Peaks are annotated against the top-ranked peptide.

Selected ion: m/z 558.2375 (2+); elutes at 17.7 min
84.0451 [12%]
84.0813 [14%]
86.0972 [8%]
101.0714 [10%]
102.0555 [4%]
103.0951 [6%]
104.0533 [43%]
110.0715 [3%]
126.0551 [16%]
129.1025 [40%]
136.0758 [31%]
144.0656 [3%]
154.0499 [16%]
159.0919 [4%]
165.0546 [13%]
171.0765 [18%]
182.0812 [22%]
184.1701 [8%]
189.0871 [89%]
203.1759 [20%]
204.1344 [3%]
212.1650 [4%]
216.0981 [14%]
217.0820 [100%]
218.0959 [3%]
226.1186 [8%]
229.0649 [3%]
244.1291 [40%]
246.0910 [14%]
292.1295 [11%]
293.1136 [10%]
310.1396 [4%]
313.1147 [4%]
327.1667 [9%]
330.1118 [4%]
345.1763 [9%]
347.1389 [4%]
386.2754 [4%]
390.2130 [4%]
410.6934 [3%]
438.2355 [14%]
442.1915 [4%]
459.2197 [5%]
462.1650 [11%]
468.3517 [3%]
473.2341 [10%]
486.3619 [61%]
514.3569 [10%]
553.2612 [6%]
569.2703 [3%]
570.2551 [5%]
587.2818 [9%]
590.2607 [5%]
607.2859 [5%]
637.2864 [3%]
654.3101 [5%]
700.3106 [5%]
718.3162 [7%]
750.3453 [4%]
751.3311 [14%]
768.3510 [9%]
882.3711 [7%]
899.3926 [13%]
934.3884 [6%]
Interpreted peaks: 182.0812 = y1, 310.1396 = y2, 438.2355 = y3, 553.2612 = y4, 654.3101 = y5, 768.3510 = y6, 899.3926 = y7, 217.0820 = b2, 462.1650 = b4, 934.3884 = b8, 292.1295 = y2-H2O, 293.1136 = y2-NH3, 637.2864 = y5-NH3, 750.3453 = y6-H2O, 751.3311 = y6-NH3, 882.3711 = y7-NH3, 330.1118 = b3-H2O, 189.0871 = a2, 216.0981 = int NT, 218.0959 = int MN-CO, 244.1291 = int DK, 246.0910 = int MN, 327.1667 = int TDK-H2O, 345.1763 = int TDK, 347.1389 = int MNT, 459.2197 = int NTDK, 473.2341 = int TDKQ, 84.0451 = Imm-E-H2O, 84.0813 = Imm-K-NH3, 101.0714 = Imm-Q, 102.0555 = Imm-E, 104.0533 = Imm-M, 136.0758 = Imm-Y
Likeliest peptide: SEMNTDKQY
Chance of being right: 99%
PTMs: none | Elemental formula: C45H70N12O19S | Precursor mass error: +0.3 ppm | Intensity explained: 64% | Source protein: 60S ribosomal export protein NMD3 (NMD3, Q96D46) | Protein positions: 351-359 | Order not shown by the fragments: S1-E2

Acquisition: Source organism: Homo sapiens. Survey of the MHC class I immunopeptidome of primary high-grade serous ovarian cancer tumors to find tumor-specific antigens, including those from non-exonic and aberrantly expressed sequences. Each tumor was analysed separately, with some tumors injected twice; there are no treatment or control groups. Experimental condition: material: ovarian tumor tissue; clinical group: high-grade serous ovarian carcinoma; extract: MHC class I immunoprecipitated peptides (W6/32). Protease: none. Measured on Q Exactive HF.